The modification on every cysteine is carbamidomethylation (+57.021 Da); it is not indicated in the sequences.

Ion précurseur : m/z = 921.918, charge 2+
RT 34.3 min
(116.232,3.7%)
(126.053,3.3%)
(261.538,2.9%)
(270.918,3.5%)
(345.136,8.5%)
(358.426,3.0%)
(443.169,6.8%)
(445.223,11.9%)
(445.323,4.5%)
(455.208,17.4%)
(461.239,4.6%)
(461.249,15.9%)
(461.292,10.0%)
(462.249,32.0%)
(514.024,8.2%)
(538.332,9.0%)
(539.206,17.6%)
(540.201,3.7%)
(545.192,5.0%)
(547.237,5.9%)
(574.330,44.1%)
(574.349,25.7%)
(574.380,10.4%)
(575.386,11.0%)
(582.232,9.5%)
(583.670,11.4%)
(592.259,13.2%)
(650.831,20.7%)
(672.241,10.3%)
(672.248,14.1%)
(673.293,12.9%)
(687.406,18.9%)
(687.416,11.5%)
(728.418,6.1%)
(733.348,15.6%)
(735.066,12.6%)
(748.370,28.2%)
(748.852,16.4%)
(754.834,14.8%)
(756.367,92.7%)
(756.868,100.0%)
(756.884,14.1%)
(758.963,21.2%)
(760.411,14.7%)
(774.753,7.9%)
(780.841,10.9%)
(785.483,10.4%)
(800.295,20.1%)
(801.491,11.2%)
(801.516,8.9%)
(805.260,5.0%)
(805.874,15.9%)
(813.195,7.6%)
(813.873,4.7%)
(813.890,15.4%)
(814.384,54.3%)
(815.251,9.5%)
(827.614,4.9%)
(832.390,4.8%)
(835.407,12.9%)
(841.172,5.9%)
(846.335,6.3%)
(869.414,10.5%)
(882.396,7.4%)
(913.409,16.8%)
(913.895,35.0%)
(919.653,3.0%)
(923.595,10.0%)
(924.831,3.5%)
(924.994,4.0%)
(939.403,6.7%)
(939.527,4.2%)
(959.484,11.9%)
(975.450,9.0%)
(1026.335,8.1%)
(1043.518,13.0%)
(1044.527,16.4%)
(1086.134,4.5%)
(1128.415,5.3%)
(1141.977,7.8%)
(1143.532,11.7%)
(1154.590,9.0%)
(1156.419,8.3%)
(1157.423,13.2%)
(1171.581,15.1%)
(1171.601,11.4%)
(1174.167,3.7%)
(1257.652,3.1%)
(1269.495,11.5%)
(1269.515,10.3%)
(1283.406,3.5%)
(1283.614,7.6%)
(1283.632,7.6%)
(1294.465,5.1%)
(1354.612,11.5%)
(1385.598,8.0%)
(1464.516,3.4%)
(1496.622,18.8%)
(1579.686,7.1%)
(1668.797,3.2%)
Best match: SEDPDQQY(+79.97)LILNTAR (very strong)
Bonds covered: 8 of 14
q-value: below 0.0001
Protein: Vacuolar protein sorting-associated protein 35 (VPS35, Q96QK1)
Order not shown by the fragments: S1-E2, P4-Q6, Y8-L9, T13-R15
Fragment ions: y(12)++ iso1 at 756.868, y(12)++ at 756.367, y(5) at 574.330, b(7) at 800.295, b(12) at 1496.622, parent-NH3++ at 913.409, y(8) iso1 at 1044.527, y(4) at 461.249, y(9) at 1171.581, b(6) at 672.248, y(8) at 1043.518, y(6) at 687.416, b(10) at 1269.495, b(9) at 1156.419, b(13)-H2O at 1579.686, a(9) at 1128.415, y(13)++ at 813.873

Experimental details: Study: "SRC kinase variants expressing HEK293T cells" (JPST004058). The origin of the sample is Homo sapiens. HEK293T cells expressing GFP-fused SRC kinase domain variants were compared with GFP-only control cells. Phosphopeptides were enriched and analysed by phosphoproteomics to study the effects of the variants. Digestion: trypsin.